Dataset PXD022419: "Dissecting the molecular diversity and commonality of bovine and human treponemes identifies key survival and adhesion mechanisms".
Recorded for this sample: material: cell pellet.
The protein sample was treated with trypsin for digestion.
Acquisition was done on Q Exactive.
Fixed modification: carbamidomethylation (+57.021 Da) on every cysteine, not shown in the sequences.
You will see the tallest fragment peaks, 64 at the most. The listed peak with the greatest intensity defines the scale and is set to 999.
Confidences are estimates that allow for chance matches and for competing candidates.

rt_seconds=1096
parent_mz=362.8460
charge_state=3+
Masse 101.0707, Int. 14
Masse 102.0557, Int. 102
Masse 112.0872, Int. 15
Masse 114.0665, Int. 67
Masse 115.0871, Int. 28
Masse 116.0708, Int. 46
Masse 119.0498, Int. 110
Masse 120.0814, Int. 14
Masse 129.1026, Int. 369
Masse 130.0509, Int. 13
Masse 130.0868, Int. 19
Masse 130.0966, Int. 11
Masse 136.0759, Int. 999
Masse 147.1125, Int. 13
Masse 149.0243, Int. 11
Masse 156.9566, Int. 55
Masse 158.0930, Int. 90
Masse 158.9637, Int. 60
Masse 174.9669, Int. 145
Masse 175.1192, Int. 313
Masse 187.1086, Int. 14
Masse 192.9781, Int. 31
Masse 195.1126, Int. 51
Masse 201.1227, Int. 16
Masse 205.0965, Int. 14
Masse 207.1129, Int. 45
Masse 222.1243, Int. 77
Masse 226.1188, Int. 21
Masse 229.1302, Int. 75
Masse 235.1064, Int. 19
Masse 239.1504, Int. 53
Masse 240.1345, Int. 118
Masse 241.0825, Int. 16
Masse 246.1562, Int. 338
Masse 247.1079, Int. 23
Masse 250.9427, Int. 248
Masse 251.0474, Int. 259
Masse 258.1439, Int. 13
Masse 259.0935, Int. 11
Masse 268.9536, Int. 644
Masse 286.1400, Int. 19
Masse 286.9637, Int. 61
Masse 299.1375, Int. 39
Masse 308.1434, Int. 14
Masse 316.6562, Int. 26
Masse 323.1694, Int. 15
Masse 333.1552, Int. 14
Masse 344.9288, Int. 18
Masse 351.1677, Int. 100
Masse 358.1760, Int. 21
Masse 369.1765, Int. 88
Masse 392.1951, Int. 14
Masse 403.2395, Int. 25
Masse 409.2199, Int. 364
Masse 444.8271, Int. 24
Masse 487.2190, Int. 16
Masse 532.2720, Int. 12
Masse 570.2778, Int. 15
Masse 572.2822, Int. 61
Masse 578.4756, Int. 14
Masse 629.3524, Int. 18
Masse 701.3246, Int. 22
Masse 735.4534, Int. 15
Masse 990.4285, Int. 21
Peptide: QKEEYYAR 0.99
Molecular formula: C48H71N13O16; Intensity explained: 51%; Bond coverage: 5 of 7; Protein match: ATPase (FUT82_06425, A0A0B7GVU4); Protein positions: 50-57; Residues the ladder does not order: Q1-E3
Peak annotations: [(101.0707, "a(1)"), (102.0557, "imm(E)"), (112.0872, "imm(R-NH3)"), (136.0759, "imm(Y)"), (158.0930, "y(1)-NH3"), (175.1192, "y(1)"), (207.1129, "internal YA-CO"), (229.1302, "y(2)-NH3"), (235.1064, "internal YA"), (239.1504, "b(2)-H2O"), (240.1345, "b(2)-NH3"), (241.0825, "internal EE-H2O"), (246.1562, "y(2)"), (258.1439, "internal KE"), (259.0935, "internal EE"), (351.1677, "y(5)(2+)"), (369.1765, "b(3)-NH3"), (392.1951, "y(3)-NH3"), (409.2199, "y(3)"), (572.2822, "y(4)"), (701.3246, "y(5)")]